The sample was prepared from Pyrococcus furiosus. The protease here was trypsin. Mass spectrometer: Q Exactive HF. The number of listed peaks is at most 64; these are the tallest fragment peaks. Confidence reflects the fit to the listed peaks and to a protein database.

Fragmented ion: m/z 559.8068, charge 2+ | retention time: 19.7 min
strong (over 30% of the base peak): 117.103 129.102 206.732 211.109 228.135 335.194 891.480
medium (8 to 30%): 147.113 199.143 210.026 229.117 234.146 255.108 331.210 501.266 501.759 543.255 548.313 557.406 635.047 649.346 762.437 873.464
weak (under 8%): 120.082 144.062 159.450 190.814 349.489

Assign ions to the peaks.
129.10 y1-H2O
147.11 y1
211.11 b2-NH3
228.14 b2
234.15 y2
335.19 y3
501.27 y9-H2O(2+)
501.76 y9-NH3(2+)
649.35 y6
762.44 y7
873.46 y8-H2O
891.48 y8

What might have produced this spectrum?
1. VQELTNVTSK | confident

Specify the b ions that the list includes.
b2.